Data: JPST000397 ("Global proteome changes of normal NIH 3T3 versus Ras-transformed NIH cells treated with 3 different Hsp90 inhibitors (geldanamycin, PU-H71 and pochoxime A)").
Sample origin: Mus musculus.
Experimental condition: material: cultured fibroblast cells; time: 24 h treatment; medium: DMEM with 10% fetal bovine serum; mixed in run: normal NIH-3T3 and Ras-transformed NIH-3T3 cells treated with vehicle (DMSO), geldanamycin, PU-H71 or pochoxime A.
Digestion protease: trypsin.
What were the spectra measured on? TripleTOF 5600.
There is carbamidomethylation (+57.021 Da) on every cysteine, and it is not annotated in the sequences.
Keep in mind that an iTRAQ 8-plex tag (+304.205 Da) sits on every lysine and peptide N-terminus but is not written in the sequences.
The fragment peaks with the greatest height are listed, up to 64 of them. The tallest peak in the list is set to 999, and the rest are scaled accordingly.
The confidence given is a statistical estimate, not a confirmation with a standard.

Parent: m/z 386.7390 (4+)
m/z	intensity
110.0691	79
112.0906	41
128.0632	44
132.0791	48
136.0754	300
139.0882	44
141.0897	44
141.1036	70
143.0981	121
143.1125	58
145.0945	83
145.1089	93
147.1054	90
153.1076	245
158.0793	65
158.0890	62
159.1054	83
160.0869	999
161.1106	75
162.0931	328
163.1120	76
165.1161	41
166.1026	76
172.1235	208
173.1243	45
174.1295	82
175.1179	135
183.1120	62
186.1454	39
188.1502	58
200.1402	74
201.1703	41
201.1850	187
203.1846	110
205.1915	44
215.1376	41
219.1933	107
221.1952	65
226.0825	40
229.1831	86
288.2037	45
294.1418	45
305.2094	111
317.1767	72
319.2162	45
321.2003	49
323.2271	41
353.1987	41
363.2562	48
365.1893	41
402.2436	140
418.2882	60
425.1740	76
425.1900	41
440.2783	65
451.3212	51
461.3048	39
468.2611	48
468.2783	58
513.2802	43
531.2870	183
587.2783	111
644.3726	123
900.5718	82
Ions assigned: y1+ 175.1179 | y2+ 288.2037 | y3+ 402.2436 | y4+ 531.2870 | y5+ 644.3726 | b1+ 468.2783 | b2+ 900.5718 | y4-H2O+ 513.2802 | a1+ 440.2783 | imm Y 136.0754 | tag ion 305.2094
Putative peptide: YKIENIR
Confidence: 0.98
Competing matches: none
Calculated monoisotopic mass: 1542.9343 Da | Explained intensity: 21% | Source protein: Ubiquitin carboxyl-terminal hydrolase isozyme L5 (Uchl5, Q9WUP7) | Measured neutral mass: 1542.927 Da | Order taken from the database: none